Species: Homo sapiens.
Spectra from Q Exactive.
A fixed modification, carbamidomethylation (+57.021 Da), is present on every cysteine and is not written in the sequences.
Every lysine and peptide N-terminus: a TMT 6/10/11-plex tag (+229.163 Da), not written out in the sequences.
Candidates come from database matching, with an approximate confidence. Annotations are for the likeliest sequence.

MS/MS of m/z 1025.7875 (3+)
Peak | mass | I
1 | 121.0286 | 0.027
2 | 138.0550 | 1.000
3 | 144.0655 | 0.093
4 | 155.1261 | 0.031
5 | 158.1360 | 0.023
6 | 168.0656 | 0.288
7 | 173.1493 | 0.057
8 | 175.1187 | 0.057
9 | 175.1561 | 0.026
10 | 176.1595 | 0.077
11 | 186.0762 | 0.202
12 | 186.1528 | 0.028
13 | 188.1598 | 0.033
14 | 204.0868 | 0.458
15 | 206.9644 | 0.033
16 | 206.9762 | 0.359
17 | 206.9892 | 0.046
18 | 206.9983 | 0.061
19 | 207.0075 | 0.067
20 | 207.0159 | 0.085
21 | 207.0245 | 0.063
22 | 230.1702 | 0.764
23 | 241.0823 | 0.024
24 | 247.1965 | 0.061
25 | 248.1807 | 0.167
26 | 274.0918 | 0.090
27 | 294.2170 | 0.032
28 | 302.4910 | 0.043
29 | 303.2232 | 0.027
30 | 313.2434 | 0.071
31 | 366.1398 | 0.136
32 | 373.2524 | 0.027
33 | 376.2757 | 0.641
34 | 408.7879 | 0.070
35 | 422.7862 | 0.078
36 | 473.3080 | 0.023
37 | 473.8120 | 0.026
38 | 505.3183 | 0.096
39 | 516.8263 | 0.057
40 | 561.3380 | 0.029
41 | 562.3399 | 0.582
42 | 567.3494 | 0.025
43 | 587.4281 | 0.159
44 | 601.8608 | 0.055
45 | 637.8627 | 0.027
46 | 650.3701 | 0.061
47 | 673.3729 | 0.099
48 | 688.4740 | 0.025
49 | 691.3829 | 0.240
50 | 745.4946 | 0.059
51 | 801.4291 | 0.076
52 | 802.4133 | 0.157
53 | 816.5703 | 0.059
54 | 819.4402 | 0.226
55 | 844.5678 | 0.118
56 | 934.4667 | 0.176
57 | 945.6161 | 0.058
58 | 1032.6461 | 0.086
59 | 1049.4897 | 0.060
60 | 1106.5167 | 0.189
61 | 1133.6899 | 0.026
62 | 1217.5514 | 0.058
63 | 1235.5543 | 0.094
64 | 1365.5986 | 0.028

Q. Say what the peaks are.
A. y1 376.2757, y2 505.3183, y3 562.3399, y4 691.3829, y5 819.4402, y6 934.4667, y7 1049.4897, y8 1106.5167, y9 1235.5543, b1 587.4281, b1²⁺ 294.2170, b2 688.4740, b3 745.4946, b3²⁺ 373.2524, b4 844.5678, b4²⁺ 422.7862, b5 945.6161, b5²⁺ 473.3080, b6 1032.6461, b6²⁺ 516.8263, b7 1133.6899, b7²⁺ 567.3494, y4-H2O 673.3729, y5-H2O 801.4291, y5-NH3 802.4133, y9-H2O 1217.5514, b8-H3PO4²⁺ 601.8608, a4 816.5703, tag ion 230.1702, b5²⁺+i 473.8120

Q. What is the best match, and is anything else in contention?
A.
- KTGVTSTS[Phospho]DS[Phospho]EEEGDDQEGEK 98%

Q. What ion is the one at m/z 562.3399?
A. Peak at m/z 562.3399, assigned y3: the last 3 residues (GEK), charge 1+.